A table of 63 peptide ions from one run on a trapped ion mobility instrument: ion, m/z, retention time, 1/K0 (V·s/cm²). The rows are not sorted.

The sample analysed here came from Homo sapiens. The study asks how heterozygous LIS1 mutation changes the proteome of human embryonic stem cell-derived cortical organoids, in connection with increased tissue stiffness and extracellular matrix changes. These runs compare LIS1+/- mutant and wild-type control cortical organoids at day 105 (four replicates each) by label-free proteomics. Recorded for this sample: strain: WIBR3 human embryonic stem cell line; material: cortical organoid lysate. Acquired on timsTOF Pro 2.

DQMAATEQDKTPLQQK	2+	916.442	21.5	1.057
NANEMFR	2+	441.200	13.9	0.750
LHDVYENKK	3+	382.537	3.9	0.695
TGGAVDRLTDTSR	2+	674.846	15.7	0.946
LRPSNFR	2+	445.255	8.5	0.801
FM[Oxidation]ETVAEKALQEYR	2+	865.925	44.0	1.102
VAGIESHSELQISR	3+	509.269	30.7	0.740
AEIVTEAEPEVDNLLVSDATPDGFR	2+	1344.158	75.2	1.282
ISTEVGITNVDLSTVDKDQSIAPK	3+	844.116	56.9	0.950
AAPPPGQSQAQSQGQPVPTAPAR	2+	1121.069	24.3	1.176
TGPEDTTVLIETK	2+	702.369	41.0	0.941
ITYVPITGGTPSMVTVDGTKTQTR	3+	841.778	53.7	1.008
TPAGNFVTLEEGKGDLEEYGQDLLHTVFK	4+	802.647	93.7	0.966
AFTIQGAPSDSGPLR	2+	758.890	46.6	0.998
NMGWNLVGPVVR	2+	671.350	61.1	0.924
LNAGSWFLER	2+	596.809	56.3	0.875
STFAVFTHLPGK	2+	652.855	49.6	0.953
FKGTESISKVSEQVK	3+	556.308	26.2	0.856
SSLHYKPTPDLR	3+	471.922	20.3	0.809
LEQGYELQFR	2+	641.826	43.8	0.917
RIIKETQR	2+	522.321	2.1	0.818
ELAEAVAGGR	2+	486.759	18.3	0.778
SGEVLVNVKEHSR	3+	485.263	13.3	0.739
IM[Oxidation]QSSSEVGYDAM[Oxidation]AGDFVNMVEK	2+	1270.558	59.7	1.284
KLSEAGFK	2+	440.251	8.9	0.759
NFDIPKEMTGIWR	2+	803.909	63.6	1.008
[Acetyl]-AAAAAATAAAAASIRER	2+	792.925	55.8	1.117
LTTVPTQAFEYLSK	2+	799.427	61.7	1.028
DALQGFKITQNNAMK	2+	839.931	43.3	1.097
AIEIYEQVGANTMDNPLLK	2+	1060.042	68.2	1.164
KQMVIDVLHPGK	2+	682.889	33.3	0.941
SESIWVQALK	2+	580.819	51.9	0.860
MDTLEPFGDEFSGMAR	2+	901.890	67.8	1.063
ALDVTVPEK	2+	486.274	31.1	0.776
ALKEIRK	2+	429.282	1.2	0.755
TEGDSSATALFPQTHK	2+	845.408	31.4	1.031
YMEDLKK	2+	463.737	10.0	0.776
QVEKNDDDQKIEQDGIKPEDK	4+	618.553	14.6	0.860
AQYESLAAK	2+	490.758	14.7	0.811
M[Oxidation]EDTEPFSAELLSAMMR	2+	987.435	83.4	1.108
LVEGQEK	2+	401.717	3.2	0.726
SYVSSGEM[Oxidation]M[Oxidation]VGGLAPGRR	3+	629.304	32.2	0.886
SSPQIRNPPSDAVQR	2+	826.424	17.1	1.033
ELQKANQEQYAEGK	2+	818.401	9.4	0.998
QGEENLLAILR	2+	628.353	64.8	0.927
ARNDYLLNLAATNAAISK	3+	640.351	55.8	0.902
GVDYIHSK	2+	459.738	8.9	0.783
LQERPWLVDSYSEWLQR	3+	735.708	71.0	0.872
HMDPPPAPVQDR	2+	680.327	18.7	0.916
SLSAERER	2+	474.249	1.9	0.793
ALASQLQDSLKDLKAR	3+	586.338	47.4	0.887
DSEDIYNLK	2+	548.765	34.7	0.839
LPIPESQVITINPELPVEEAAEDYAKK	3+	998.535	78.2	1.035
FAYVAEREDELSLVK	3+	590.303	51.1	0.832
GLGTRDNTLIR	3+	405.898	20.9	0.722
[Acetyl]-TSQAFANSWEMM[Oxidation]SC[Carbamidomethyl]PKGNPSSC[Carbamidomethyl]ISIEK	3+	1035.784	49.9	1.110
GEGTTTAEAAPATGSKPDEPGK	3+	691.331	14.0	0.865
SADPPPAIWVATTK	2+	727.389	50.0	0.953
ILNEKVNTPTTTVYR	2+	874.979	33.3	1.068
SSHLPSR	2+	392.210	3.6	0.723
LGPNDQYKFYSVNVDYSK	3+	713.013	50.8	0.889
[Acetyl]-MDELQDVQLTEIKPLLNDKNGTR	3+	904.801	73.2	0.984
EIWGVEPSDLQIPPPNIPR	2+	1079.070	76.0	1.159